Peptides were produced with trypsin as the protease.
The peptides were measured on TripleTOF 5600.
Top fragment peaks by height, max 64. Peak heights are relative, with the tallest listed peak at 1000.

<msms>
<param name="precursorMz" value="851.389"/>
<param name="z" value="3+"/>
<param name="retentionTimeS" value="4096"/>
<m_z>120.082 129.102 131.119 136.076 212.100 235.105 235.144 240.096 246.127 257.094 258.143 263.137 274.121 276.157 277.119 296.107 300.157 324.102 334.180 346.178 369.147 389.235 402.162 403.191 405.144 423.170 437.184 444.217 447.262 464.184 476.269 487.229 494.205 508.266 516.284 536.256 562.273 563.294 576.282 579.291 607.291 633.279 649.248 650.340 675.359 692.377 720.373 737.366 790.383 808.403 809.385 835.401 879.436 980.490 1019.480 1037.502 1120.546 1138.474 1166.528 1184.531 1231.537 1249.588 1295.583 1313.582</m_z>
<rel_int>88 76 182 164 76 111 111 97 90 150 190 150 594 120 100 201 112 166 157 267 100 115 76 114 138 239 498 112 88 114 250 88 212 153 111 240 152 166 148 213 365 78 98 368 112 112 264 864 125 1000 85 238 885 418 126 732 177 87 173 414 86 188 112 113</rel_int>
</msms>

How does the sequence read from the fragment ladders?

Neutral mass 2551.145 Da (precursor m/z 851.389, 3+).

y series from the C-terminal end, starting value H2O + H+ (19.018):
y2 276.157: +257.139 = maybe E + K, or R + T; order not shown
y3 389.235: +113.078 = L/I
y4 476.269: +87.034 = S
y5 563.294: +87.025 = S
y6 650.340: +87.046 = S
y7 737.366: +87.026 = S
y8 808.403: +71.037 = A
y9 879.436: +71.033 = A
y10 980.490: +101.054 = T
y11 1037.502: +57.012 = G
y12 1184.531: +147.029 = M(+15.99)
y13 1313.582: +129.051 = E
What remains between the final y ion and the whole peptide (MH+)? 1238.57 = residues not identified by this step

b ladder, starting at 1.007 for a proton, read from the N-terminus:
b2 274.121: +273.114 = maybe C(+57.02) + L/I, or S + W; order not shown
b3 437.184: +163.063 = Y
b4 536.256: +99.072 = V
b5 607.291: +71.035 = A
b6 720.373: +113.082 = L/I
b7 835.401: +115.028 = D

The complement of y 1313.582 lies 404.18 from b 835.401: residues not identified by this step

Sequence with mass gaps: [gap 273.114]YVALD[gap 404.18]EM(+15.99)GTAASSSSL[gap 257.139]. I and L are not distinguished.

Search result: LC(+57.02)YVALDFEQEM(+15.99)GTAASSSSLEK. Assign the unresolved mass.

273.114 = LC(+57.02) (calculated 273.115)
404.18 = FEQ (calculated 404.170)
257.139 = EK (calculated 257.138)
Peptide mass: 2551.146 Da (calculated).

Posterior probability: 99%
Explained peaks:
F immonium: 120.082
y1-H2O: 129.102
Y immonium: 136.076
YV-CO internal: 235.144
a2: 246.127
y2-H2O: 258.143
YV internal: 263.137
b2: 274.121
y2: 276.157
FE internal: 277.119
C(+57.02)Y-CO internal: 296.107
ALD internal: 300.157
C(+57.02)Y internal: 324.102
y3: 389.235
QEM(+15.99) internal: 405.144
C(+57.02)YV internal: 423.170
b3: 437.184
YVAL internal: 447.262
y4: 476.269
C(+57.02)YVA internal: 494.205
b4: 536.256
y5: 563.294
a5: 579.291
b5: 607.291
y6: 650.340
a6: 692.377
b6: 720.373
y7: 737.366
y8-H2O: 790.383
y8: 808.403
b7: 835.401
y9: 879.436
y10: 980.490
y11: 1037.502
y12-CH4SO: 1120.546
y12-H2O: 1166.528
y12: 1184.531
y13-CH4SO: 1249.588
y13-H2O: 1295.583
y13: 1313.582